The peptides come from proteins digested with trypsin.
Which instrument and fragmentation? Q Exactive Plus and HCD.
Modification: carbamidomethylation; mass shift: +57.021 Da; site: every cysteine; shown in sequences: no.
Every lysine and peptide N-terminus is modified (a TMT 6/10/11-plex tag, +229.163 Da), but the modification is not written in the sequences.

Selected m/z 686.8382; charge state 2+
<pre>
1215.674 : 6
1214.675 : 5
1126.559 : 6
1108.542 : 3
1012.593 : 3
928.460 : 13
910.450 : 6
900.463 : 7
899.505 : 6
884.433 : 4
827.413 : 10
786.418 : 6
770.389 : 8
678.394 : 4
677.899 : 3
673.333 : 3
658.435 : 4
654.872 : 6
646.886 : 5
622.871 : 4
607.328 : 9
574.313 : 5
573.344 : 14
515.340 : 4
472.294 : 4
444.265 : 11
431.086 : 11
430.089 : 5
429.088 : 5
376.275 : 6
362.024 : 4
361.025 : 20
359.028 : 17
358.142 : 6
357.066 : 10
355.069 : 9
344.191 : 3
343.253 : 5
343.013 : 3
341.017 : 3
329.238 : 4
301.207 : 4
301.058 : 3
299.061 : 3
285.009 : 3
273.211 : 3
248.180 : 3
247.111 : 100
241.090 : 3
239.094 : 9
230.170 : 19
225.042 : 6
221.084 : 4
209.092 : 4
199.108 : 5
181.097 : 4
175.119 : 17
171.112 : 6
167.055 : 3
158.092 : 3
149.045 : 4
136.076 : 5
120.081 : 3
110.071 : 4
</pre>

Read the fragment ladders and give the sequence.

The precursor ion at m/z 686.8382 carries charge 2+, so its neutral mass is 1371.662 Da.

In the b series, reading runs from the N-terminus and begins at a proton (1.007):
b1 329.238: +328.231 = V with the terminal +229.16
b2 444.265: +115.027 = D
b3 607.328: +163.063 = Y
b4 770.389: +163.061 = Y
b5 827.413: +57.024 = G
b6 928.460: +101.047 = T
b8 1126.559: +198.099 = a gap that could be P + T
Difference between MH+ less water and the last b ion: 228.10 = a gap that could be D + L/I, or E + V, or M + P, or N + N

Together the steps give VDYYGT<198.099><228.10>, with each open stretch written as its mass.

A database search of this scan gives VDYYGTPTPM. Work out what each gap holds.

The gap of 198.099 is PT, calculated 198.100.
The gap of 228.10 is PM, calculated 228.093.
Its calculated mass is 1371.658 Da, and the precursor gives 1371.662.

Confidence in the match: 99%
Explained peaks:
y2 247.11
b1 329.24
b2 444.27
b3 607.33
b4 770.39
b5 827.41
b6 928.46
b8 1126.56
b6-H2O 910.45
b8-H2O 1108.54
a6 900.46
Y immonium 136.08
cleaved tag 230.17